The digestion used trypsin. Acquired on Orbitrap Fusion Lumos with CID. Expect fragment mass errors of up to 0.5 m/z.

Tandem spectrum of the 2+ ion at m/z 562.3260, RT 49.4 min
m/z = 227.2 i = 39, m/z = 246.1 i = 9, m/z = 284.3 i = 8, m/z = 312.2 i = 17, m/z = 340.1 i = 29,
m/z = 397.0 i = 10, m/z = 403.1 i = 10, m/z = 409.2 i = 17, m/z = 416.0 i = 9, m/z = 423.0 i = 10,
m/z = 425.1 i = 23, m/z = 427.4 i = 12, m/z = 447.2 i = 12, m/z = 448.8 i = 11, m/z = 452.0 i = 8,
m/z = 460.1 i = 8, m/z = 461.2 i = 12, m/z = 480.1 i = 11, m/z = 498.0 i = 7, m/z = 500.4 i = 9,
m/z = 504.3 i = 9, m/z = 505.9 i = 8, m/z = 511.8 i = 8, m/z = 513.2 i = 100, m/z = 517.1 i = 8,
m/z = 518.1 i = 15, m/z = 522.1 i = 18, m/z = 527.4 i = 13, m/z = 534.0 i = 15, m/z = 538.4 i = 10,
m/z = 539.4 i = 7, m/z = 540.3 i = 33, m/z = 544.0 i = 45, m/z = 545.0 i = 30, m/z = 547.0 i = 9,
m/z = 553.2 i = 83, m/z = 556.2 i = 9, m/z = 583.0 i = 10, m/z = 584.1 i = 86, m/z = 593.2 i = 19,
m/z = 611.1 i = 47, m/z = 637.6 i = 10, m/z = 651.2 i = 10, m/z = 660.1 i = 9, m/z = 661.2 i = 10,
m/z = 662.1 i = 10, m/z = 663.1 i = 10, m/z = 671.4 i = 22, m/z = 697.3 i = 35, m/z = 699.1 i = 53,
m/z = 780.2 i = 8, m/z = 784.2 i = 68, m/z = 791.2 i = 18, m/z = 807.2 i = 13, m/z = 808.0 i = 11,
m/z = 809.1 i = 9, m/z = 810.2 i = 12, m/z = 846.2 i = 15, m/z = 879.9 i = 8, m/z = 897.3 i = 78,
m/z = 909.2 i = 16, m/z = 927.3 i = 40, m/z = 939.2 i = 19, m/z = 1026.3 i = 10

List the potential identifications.
PELSLAPVAAR
Certainty: very high, 99%

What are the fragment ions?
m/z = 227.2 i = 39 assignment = b2, m/z = 246.1 i = 9 assignment = y2, m/z = 284.3 i = 8 assignment = ?, m/z = 312.2 i = 17 assignment = ?, m/z = 340.1 i = 29 assignment = b3,
m/z = 397.0 i = 10 assignment = ?, m/z = 403.1 i = 10 assignment = ?, m/z = 409.2 i = 17 assignment = b4-H2O, m/z = 416.0 i = 9 assignment = y4, m/z = 423.0 i = 10 assignment = ?,
m/z = 425.1 i = 23 assignment = ?, m/z = 427.4 i = 12 assignment = ?, m/z = 447.2 i = 12 assignment = ?, m/z = 448.8 i = 11 assignment = ?, m/z = 452.0 i = 8 assignment = ?,
m/z = 460.1 i = 8 assignment = ?, m/z = 461.2 i = 12 assignment = ?, m/z = 480.1 i = 11 assignment = ?, m/z = 498.0 i = 7 assignment = ?, m/z = 500.4 i = 9 assignment = ?,
m/z = 504.3 i = 9 assignment = ?, m/z = 505.9 i = 8 assignment = ?, m/z = 511.8 i = 8 assignment = ?, m/z = 513.2 i = 100 assignment = y5, m/z = 517.1 i = 8 assignment = ?,
m/z = 518.1 i = 15 assignment = ?, m/z = 522.1 i = 18 assignment = b5-H2O, m/z = 527.4 i = 13 assignment = ?, m/z = 534.0 i = 15 assignment = ?, m/z = 538.4 i = 10 assignment = ?,
m/z = 539.4 i = 7 assignment = ?, m/z = 540.3 i = 33 assignment = b5, m/z = 544.0 i = 45 assignment = ?, m/z = 545.0 i = 30 assignment = ?, m/z = 547.0 i = 9 assignment = ?,
m/z = 553.2 i = 83 assignment = parent-H2O^2, m/z = 556.2 i = 9 assignment = ?, m/z = 583.0 i = 10 assignment = ?, m/z = 584.1 i = 86 assignment = y6, m/z = 593.2 i = 19 assignment = b6-H2O,
m/z = 611.1 i = 47 assignment = b6, m/z = 637.6 i = 10 assignment = ?, m/z = 651.2 i = 10 assignment = ?, m/z = 660.1 i = 9 assignment = ?, m/z = 661.2 i = 10 assignment = ?,
m/z = 662.1 i = 10 assignment = ?, m/z = 663.1 i = 10 assignment = ?, m/z = 671.4 i = 22 assignment = ?, m/z = 697.3 i = 35 assignment = y7, m/z = 699.1 i = 53 assignment = ?,
m/z = 780.2 i = 8 assignment = ?, m/z = 784.2 i = 68 assignment = y8, m/z = 791.2 i = 18 assignment = ?, m/z = 807.2 i = 13 assignment = b8, m/z = 808.0 i = 11 assignment = ?,
m/z = 809.1 i = 9 assignment = ?, m/z = 810.2 i = 12 assignment = ?, m/z = 846.2 i = 15 assignment = ?, m/z = 879.9 i = 8 assignment = ?, m/z = 897.3 i = 78 assignment = y9,
m/z = 909.2 i = 16 assignment = ?, m/z = 927.3 i = 40 assignment = ?, m/z = 939.2 i = 19 assignment = ?, m/z = 1026.3 i = 10 assignment = y10

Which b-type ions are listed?
b2, b3, b5, b6 and b8.